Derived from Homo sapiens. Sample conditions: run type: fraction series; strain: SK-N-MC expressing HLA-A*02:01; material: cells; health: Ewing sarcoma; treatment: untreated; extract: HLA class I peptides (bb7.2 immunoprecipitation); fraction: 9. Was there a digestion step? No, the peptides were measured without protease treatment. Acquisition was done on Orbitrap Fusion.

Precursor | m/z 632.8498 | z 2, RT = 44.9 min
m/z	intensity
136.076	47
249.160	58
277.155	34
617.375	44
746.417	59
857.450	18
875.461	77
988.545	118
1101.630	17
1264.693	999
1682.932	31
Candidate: YLLEEGSGRKL - 99%
Modifications: none; Calculated mass: 1263.6823 Da; Matched intensity: 98%; Bonds covered: 5 of 10; Source protein: Histone-lysine N-methyltransferase ASH1L (ASH1L, Q9NR48); Location: 2945-2955; Order taken from the database: G6-L11
Assignments:
136.076	47	Imm-Y
249.160	58	a2
277.155	34	b2
617.375	44	y6
746.417	59	y7
857.450	18	y8-H2O
875.461	77	y8
988.545	118	y9
1101.630	17	y10
1264.693	999	precursor
1682.932	31	unknown